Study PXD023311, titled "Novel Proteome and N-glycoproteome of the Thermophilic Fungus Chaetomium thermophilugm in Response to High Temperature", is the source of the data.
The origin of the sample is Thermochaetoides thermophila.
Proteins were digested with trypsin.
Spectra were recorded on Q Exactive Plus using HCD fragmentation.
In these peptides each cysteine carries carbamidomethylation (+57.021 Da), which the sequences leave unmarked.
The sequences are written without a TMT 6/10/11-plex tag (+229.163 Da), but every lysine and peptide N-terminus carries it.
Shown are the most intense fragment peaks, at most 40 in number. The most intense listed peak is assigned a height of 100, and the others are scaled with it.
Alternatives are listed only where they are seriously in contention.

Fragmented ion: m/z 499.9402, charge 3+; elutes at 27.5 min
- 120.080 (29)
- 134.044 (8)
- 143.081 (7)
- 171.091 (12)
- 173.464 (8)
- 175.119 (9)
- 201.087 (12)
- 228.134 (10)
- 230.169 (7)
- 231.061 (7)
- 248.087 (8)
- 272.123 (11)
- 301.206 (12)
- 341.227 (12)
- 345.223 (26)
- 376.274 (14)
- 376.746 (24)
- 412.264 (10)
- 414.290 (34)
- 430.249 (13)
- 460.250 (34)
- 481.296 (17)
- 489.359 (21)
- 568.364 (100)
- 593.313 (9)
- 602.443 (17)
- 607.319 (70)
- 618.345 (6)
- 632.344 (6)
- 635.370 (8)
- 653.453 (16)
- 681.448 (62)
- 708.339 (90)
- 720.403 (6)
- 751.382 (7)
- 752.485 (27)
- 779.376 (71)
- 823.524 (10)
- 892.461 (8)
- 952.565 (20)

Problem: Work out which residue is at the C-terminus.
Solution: Aspartate, symbol D.

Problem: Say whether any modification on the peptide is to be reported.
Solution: No modifications to list.

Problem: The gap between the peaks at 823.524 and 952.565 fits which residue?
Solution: Between the peaks lies a gap of 129.041, matching glutamate (E), for which the residue mass is 129.043.

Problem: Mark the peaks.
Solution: y_1 +D (134.044); y_2 +N (248.087); b_1 +A (301.206); b_2 +L (414.290); b_4 +PG (568.364); b_5 +L (681.448); b_6 +A (752.485); b_7 +A (823.524); b_8 +E (952.565); y_2-NH3 (231.061); a_5 (653.453); internal AAE (272.123); whole tag (230.169)

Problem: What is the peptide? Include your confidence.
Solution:
1) ALPGLAAEVQAND - almost certain

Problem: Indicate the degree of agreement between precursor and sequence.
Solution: Calculated m/z: 499.9419; error: -3.3 ppm.

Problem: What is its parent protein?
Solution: Cofilin (CTHT_0006070, G0RYB2, Chaetomium thermophilum), residues 123 to 135.